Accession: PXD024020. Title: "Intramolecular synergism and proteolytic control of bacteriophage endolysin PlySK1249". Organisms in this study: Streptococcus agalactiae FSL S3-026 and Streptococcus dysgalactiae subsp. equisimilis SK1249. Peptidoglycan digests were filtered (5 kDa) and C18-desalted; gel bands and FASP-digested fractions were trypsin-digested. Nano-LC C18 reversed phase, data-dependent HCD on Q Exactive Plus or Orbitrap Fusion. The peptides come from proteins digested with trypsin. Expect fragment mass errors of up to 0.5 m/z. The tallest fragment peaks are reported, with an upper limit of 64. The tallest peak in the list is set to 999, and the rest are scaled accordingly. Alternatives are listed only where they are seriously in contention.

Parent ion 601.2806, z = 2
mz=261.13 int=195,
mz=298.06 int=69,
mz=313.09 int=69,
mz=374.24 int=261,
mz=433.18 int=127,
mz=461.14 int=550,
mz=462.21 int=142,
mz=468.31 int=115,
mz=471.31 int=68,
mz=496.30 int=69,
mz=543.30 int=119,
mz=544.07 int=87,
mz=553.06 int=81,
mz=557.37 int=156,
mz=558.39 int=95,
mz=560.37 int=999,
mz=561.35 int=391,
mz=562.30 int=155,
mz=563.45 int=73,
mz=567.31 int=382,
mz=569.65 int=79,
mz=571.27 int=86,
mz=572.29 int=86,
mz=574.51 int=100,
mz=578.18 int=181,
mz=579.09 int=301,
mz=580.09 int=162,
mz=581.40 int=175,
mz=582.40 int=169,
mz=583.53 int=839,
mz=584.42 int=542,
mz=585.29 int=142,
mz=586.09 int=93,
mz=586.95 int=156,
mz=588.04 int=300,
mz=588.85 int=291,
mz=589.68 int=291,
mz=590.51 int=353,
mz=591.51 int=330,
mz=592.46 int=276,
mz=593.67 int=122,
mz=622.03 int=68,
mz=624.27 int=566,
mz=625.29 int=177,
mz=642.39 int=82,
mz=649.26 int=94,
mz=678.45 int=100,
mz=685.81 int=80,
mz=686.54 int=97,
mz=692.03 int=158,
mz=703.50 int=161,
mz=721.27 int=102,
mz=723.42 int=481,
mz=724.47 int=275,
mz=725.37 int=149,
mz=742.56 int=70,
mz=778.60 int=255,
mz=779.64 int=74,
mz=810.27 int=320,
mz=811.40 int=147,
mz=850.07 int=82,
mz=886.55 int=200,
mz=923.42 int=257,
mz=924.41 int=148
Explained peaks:
261.13: y2
298.06: b3-H2O
374.24: y3
543.30: y4-NH3
560.37: y4
561.35: y4 iso1
624.27: b5-H2O
625.29: b5-H2O iso1
642.39: b5
723.42: y5
724.47: y5 iso1
886.55: y6
923.42: b7-H2O
924.41: b7-H2O iso1
Peptide matches:
1) EGEYYWINK - 0.99
Formula: C57H76N12O17 | Mass error: +1.3 ppm | Explained intensity: 31% | Cleavages seen: 5 of 8 | Measured neutral mass: 1200.547 Da | Order not shown by the fragments: E1-E3, N8-K9